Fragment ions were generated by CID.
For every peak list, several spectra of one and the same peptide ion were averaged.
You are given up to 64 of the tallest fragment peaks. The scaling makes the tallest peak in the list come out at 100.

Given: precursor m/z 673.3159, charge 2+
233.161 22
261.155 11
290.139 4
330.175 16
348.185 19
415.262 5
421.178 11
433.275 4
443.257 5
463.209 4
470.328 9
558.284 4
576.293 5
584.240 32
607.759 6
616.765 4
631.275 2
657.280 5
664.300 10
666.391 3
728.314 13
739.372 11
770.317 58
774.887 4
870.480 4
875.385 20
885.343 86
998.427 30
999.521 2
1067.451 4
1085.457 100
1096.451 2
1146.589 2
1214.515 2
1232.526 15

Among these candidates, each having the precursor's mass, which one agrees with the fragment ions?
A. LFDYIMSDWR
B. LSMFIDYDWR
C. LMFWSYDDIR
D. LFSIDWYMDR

D

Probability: 99%
What each peak is:
mz,ion
233.161,a2+
261.155,b2+
290.139,y2+
330.175,b3-H2O+
348.185,b3+
421.178,y3+
443.257,b4-H2O+
463.209,internal-FSID
558.284,b5-H2O+
576.293,b5+
584.240,y4+
607.759,y9-H2O++
616.765,y9++
664.300,precursor-H2O++
770.317,y5+
885.343,y6+
998.427,y7+
1067.451,y8-H2O+
1085.457,y8+
1214.515,y9-H2O+
1232.526,y9+